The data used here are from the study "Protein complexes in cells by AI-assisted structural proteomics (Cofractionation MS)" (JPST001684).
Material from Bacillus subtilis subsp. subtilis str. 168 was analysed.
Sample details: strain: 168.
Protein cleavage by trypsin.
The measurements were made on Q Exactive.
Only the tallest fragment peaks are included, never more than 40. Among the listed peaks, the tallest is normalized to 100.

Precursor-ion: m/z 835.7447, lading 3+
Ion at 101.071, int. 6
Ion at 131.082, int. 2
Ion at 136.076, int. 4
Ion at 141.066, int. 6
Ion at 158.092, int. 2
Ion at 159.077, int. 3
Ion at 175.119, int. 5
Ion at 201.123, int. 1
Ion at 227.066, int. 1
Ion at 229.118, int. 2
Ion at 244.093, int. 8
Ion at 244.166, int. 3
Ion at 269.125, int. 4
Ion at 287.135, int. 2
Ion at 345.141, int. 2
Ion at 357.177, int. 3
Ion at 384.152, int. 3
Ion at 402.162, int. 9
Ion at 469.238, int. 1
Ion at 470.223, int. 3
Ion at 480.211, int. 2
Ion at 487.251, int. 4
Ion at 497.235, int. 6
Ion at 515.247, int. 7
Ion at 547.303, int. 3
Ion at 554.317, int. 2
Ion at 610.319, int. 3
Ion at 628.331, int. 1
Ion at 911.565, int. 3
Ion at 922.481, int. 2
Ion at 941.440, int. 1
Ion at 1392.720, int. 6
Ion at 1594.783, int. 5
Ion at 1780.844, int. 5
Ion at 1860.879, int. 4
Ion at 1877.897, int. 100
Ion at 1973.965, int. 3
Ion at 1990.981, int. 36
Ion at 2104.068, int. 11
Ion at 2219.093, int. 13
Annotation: y1 at 175.119 | y4 at 547.303 | y7 at 922.481 | y10 at 1392.720 | y12 at 1594.783 | y14 at 1780.844 | y15 at 1877.897 | y16 at 1990.981 | y17 at 2104.068 | y18 at 2219.093 | b2 at 159.077 | b3 at 287.135 | b4 at 402.162 | b5 at 515.247 | b6 at 628.331 | y1-NH3 at 158.092 | y15-NH3 at 1860.879 | y16-NH3 at 1973.965 | b2-H2O at 141.066 | b3-H2O at 269.125 | b4-H2O at 384.152 | b5-H2O at 497.235 | b6-H2O at 610.319 | a2 at 131.082 | a5 at 487.251 | DI-CO internal at 201.123 | DI internal at 229.118 | QD internal at 244.093 | TQD internal at 345.141 | QDI internal at 357.177 | immonium Q at 101.071
Best candidate: GTQDILPGESDRWQFVEQIMR (secure, 99%)
Chemical formula: C109H169N31O35S
Precursor error: +0.2 ppm
Explained intensity: 93%
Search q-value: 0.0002
From protein: Histidine--tRNA ligase (hisS, O32039)
Species: Bacillus subtilis
Order taken from the database: G1-T2, G8-E9, S10-D11, R12-Q14, F15-E17, Q18-M20